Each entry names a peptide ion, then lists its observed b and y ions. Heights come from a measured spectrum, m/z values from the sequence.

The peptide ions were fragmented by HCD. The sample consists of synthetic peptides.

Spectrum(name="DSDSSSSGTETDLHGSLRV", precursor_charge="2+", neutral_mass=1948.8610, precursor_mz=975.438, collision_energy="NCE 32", peakList=[
    (203.0663, 29, "b2"),
    (274.1874, 12, "y2"),
    (318.0932, 29, "b3"),
    (387.2714, 8, "y3"),
    (405.1252, 24, "b4"),
    (474.3035, 21, "y4"),
    (492.1573, 5, "b5"),
    (531.3250, 100, "y5"),
    (563.7962, 4, "y10^2+"),
    (579.1893, 6, "b6"),
    (614.3200, 7, "y11^2+"),
    (642.8307, 12, "y12^2+"),
    (668.3839, 77, "y6"),
    (686.3468, 23, "y13^2+"),
    (729.8628, 22, "y14^2+"),
    (773.3788, 16, "y15^2+"),
    (781.4679, 61, "y7"),
    (816.8948, 31, "y16^2+"),
    (874.4083, 11, "y17^2+"),
    (896.4948, 29, "y8"),
    (916.8983, 8, "b18^2+"),
    (917.9243, 16, "y18^2+"),
    (997.5425, 48, "y9"),
    (1126.5851, 32, "y10"),
    (1227.6328, 16, "y11"),
    (1284.6543, 38, "y12"),
    (1371.6863, 27, "y13"),
    (1458.7183, 14, "y14")
])

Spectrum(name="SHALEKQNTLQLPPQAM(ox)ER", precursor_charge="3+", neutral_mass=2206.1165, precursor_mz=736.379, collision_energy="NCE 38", peakList=[
    (175.1190, 27, "y1"),
    (225.0982, 100, "b2"),
    (296.1353, 63, "b3"),
    (304.1616, 5, "y2"),
    (374.1763, 27, "y6^2+"),
    (409.2194, 18, "b4"),
    (422.7027, 37, "y7^2+"),
    (522.2341, 7, "y4"),
    (538.2620, 23, "b5"),
    (666.3569, 8, "b6"),
    (747.3454, 30, "y6"),
    (794.4155, 7, "b7"),
    (844.3982, 65, "y7"),
    (908.4584, 5, "b8"),
    (957.4822, 5, "y8"),
    (1009.5061, 5, "b9"),
    (1085.5408, 10, "y9"),
    (1122.5902, 7, "b10")
])

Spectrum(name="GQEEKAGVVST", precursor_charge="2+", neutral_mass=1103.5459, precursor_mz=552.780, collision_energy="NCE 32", peakList=[
    (120.0655, 47, "y1"),
    (186.0873, 62, "b2"),
    (207.0975, 100, "y2"),
    (306.1660, 5, "y3"),
    (315.1299, 11, "b3"),
    (444.1725, 10, "b4"),
    (493.2511, 5, "b10^2+"),
    (572.2675, 10, "b5"),
    (643.3046, 18, "b6"),
    (661.3879, 10, "y7"),
    (700.3260, 20, "b7"),
    (790.4305, 17, "y8"),
    (799.3945, 97, "b8"),
    (898.4629, 59, "b9"),
    (919.4731, 47, "y9"),
    (985.4949, 8, "b10")
])

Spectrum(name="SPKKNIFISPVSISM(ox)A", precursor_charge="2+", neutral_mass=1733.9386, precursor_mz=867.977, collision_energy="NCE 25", peakList=[
    (237.0903, 31, "y2"),
    (313.1870, 12, "b3"),
    (324.1224, 88, "y3"),
    (437.2065, 12, "y4"),
    (441.2820, 6, "b4"),
    (524.2385, 38, "y5"),
    (555.3250, 6, "b5"),
    (606.3610, 6, "b11^2+"),
    (649.8770, 19, "b12^2+"),
    (668.4090, 44, "b6"),
    (706.4190, 31, "b13^2+"),
    (720.3597, 69, "y7"),
    (749.9351, 38, "b14^2+"),
    (775.9342, 25, "y14^2+"),
    (807.3917, 81, "y8"),
    (815.4774, 19, "b7"),
    (823.4528, 44, "b15^2+"),
    (920.4758, 12, "y9"),
    (928.5615, 100, "b8"),
    (1015.5935, 62, "b9"),
    (1067.5442, 19, "y10"),
    (1211.7147, 38, "b11"),
    (1298.7467, 12, "b12"),
    (1411.8308, 31, "b13"),
    (1498.8628, 6, "b14")
])

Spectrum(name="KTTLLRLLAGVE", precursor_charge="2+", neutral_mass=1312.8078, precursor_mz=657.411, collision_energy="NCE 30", peakList=[
    (148.0604, 39, "y1"),
    (230.1499, 16, "b2"),
    (247.1288, 16, "y2"),
    (304.1503, 6, "y3"),
    (375.1874, 19, "y4"),
    (444.2816, 3, "b4"),
    (470.3211, 16, "b8^2+"),
    (505.8397, 32, "b9^2+"),
    (534.3504, 35, "b10^2+"),
    (557.3657, 3, "b5"),
    (583.8846, 100, "b11^2+"),
    (713.4669, 6, "b6"),
    (757.4567, 16, "y7"),
    (826.5509, 6, "b7"),
    (870.5407, 26, "y8"),
    (939.6349, 26, "b8"),
    (983.6248, 16, "y9"),
    (1010.6721, 19, "b9"),
    (1067.6935, 32, "b10"),
    (1084.6725, 65, "y10"),
    (1166.7620, 13, "b11"),
    (1185.7201, 58, "y11")
])

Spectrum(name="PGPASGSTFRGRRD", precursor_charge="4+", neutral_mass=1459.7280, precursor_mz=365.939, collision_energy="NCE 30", peakList=[
    (155.0815, 83, "b2"),
    (252.1343, 6, "b3"),
    (290.1459, 6, "y2"),
    (323.1714, 6, "b4"),
    (330.1884, 1, "y5^2+"),
    (332.1774, 2, "y8^3+"),
    (351.1846, 7, "y9^3+"),
    (380.1953, 26, "y10^3+"),
    (403.7226, 1, "y6^2+"),
    (403.8743, 36, "y11^3+"),
    (436.2252, 57, "y12^3+"),
    (454.2465, 2, "y7^2+"),
    (455.2324, 44, "y13^3+"),
    (497.7625, 7, "y8^2+"),
    (503.2685, 41, "y4"),
    (526.2732, 28, "y9^2+"),
    (569.7892, 82, "y10^2+"),
    (605.3078, 100, "y11^2+"),
    (653.8342, 2, "y12^2+")
])

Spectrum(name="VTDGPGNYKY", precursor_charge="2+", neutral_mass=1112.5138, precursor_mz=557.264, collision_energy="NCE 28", peakList=[
    (182.0812, 14, "y1"),
    (201.1234, 40, "b2"),
    (310.1761, 8, "y2"),
    (316.1503, 4, "b3"),
    (371.1819, 6, "y6^2+"),
    (373.1718, 4, "b4"),
    (399.6927, 3, "y7^2+"),
    (457.2061, 3, "y8^2+"),
    (466.7273, 2, "b9^2+"),
    (473.2395, 7, "y3"),
    (507.7300, 9, "y9^2+"),
    (641.2889, 2, "b7"),
    (644.3038, 3, "y5"),
    (741.3566, 26, "y6"),
    (798.3781, 47, "y7"),
    (804.3522, 5, "b8"),
    (913.4050, 100, "y8"),
    (932.4472, 2, "b9"),
    (1014.4527, 50, "y9")
])

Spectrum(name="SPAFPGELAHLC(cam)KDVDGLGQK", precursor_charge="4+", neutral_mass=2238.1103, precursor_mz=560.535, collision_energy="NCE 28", peakList=[
    (147.1128, 6, "y1"),
    (185.0921, 10, "b2"),
    (256.1292, 15, "b3"),
    (403.1976, 6, "b4"),
    (502.2984, 4, "y5"),
    (508.5819, 1, "b14^3+"),
    (541.6047, 1, "b15^3+"),
    (560.7929, 37, "b11^2+"),
    (580.6297, 1, "y16^3+"),
    (612.9806, 100, "y17^3+"),
    (616.8188, 3, "y11^2+"),
    (617.3253, 7, "y6"),
    (662.0034, 15, "y18^3+"),
    (685.3483, 9, "y12^2+"),
    (685.6824, 2, "y19^3+"),
    (716.3937, 3, "y7"),
    (720.8668, 3, "y13^2+"),
    (777.4089, 3, "y14^2+"),
    (799.3985, 1, "b8"),
    (831.4207, 2, "y8"),
    (841.9302, 3, "y15^2+"),
    (870.4356, 9, "b9"),
    (897.9276, 3, "b17^2+"),
    (918.9673, 13, "y17^2+"),
    (1119.5463, 2, "y10")
])

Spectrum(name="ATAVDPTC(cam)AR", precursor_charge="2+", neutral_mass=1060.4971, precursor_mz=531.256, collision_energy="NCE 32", peakList=[
    (173.0921, 12, "b2"),
    (175.1190, 3, "y1"),
    (244.1292, 11, "b3"),
    (246.1561, 4, "y2"),
    (302.6472, 10, "y5^2+"),
    (343.1976, 4, "b4"),
    (360.1607, 3, "y6^2+"),
    (458.2245, 2, "b5"),
    (507.2344, 3, "y4"),
    (604.2872, 100, "y5"),
    (719.3141, 47, "y6"),
    (818.3825, 18, "y7"),
    (889.4196, 16, "y8")
])

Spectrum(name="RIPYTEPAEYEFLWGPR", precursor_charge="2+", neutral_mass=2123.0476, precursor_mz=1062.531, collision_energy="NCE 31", peakList=[
    (175.1190, 19, "y1"),
    (270.1924, 43, "b2"),
    (272.1717, 12, "y2"),
    (329.1932, 18, "y3"),
    (515.2725, 15, "y4"),
    (530.3085, 5, "b4"),
    (610.8010, 6, "b10^2+"),
    (628.3566, 7, "y5"),
    (631.3562, 7, "b5"),
    (675.3223, 8, "b11^2+"),
    (682.8353, 6, "y11^2+"),
    (748.8564, 6, "b12^2+"),
    (760.3988, 72, "b6"),
    (775.4250, 43, "y6"),
    (904.4676, 5, "y7"),
    (926.9489, 5, "b15^2+"),
    (927.9385, 10, "y15^2+"),
    (984.4805, 4, "y16^2+"),
    (1057.5312, 39, "b9"),
    (1067.5309, 37, "y8"),
    (1196.5735, 7, "y9"),
    (1220.5946, 5, "b10"),
    (1267.6106, 6, "y10"),
    (1349.6372, 33, "b11"),
    (1364.6633, 100, "y11"),
    (1496.7056, 10, "b12"),
    (1594.7537, 15, "y13"),
    (1609.7897, 23, "b13"),
    (1757.8170, 6, "y14"),
    (1795.8690, 14, "b14"),
    (1852.8905, 11, "b15"),
    (1854.8698, 48, "y15"),
    (1967.9537, 15, "y16")
])

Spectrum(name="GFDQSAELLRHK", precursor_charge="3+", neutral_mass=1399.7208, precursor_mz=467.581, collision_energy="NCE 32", peakList=[
    (147.1128, 20, "y1"),
    (205.0972, 43, "b2"),
    (284.1717, 12, "y2"),
    (320.1241, 10, "b3"),
    (333.7241, 5, "y5^2+"),
    (398.2454, 5, "y6^2+"),
    (433.7640, 12, "y7^2+"),
    (440.2728, 22, "y3"),
    (477.2800, 43, "y8^2+"),
    (541.3093, 27, "y9^2+"),
    (553.3569, 30, "y4"),
    (598.8228, 100, "y10^2+"),
    (666.4410, 32, "y5"),
    (795.4835, 32, "y6"),
    (866.5207, 25, "y7"),
    (953.5527, 45, "y8")
])

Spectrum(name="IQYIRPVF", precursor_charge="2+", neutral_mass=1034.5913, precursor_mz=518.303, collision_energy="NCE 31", peakList=[
    (166.0863, 4, "y1"),
    (242.1499, 22, "b2"),
    (362.2074, 5, "y3"),
    (405.2133, 3, "b3"),
    (518.3085, 10, "y4"),
    (631.3926, 18, "y5"),
    (674.3984, 2, "b5"),
    (794.4559, 100, "y6"),
    (870.5196, 1, "b7"),
    (922.5145, 19, "y7")
])

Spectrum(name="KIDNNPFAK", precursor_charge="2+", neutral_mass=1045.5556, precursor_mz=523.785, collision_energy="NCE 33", peakList=[
    (147.1128, 67, "y1"),
    (218.1499, 44, "y2"),
    (242.1863, 12, "b2"),
    (293.1532, 7, "b5^2+"),
    (341.6796, 5, "b6^2+"),
    (357.2133, 7, "b3"),
    (365.2183, 9, "y3"),
    (462.2711, 58, "y4"),
    (471.2562, 5, "b4"),
    (576.3140, 12, "y5"),
    (585.2991, 58, "b5"),
    (682.3519, 5, "b6"),
    (690.3569, 19, "y6"),
    (805.3839, 100, "y7"),
    (829.4203, 19, "b7"),
    (900.4574, 19, "b8"),
    (918.4680, 70, "y8")
])

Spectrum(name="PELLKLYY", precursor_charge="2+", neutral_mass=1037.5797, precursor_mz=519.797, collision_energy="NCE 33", peakList=[
    (182.0812, 39, "y1"),
    (227.1026, 100, "b2"),
    (340.1867, 58, "b3"),
    (345.1445, 38, "y2"),
    (347.7285, 9, "b6^2+"),
    (350.2074, 1, "y5^2+"),
    (406.7495, 5, "y6^2+"),
    (429.2602, 18, "b7^2+"),
    (453.2708, 27, "b4"),
    (458.2286, 4, "y3"),
    (581.3657, 16, "b5"),
    (586.3235, 29, "y4"),
    (694.4498, 23, "b6"),
    (699.4076, 21, "y5"),
    (812.4916, 28, "y6"),
    (857.5131, 10, "b7"),
    (941.5342, 18, "y7")
])